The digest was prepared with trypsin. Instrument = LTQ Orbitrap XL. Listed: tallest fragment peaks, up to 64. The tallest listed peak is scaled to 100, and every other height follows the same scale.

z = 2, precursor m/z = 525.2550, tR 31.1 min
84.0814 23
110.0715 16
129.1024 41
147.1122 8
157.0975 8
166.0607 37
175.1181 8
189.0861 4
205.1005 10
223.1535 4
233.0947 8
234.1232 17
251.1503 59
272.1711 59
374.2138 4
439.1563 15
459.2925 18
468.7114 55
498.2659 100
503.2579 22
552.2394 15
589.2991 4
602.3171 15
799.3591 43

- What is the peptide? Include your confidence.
  IHEGDPEPR (99%)

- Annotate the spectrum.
  - y1, 175.1181
- y2, 272.1711
- y4, 498.2659
- y7, 799.3591
- y8^2, 468.7114
- b2, 251.1503
- b5, 552.2394
- a2, 223.1535
- int. HEGD, 439.1563
- immonium H, 110.0715

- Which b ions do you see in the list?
  b2 and b5.

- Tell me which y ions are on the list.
  y1, y2, y4, y7 and y8.